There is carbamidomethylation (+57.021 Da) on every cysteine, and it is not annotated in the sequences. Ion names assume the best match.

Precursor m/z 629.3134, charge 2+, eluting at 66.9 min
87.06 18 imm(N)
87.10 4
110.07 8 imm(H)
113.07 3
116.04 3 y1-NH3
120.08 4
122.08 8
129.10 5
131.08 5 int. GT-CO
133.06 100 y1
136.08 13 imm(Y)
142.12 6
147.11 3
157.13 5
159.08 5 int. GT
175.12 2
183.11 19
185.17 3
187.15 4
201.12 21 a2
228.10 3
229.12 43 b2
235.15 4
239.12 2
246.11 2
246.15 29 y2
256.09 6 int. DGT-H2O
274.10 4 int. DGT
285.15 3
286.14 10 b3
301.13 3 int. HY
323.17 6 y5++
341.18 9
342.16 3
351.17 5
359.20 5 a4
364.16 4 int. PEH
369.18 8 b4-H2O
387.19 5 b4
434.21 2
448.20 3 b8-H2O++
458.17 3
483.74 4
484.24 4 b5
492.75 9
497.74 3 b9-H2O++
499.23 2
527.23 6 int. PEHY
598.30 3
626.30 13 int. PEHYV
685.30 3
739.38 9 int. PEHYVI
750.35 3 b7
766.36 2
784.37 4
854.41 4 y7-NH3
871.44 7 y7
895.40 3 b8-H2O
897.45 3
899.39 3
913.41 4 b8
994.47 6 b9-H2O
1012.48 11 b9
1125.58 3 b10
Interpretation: LDGTPEHYVIN
Conf.: secure, 99%
Other contenders: none found
PTMs: none
Chemical formula: C56H84N14O19
Explained intensity: 74%
Bond coverage: 9 of 10
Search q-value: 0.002

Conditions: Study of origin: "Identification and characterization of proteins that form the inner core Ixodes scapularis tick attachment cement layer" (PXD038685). Organisms in this study: Ixodes scapularis and Oryctolagus cuniculus. The sample: extract: urea protein extract, trypsin digest. Protease used: trypsin. These spectra were measured on Q Exactive HF.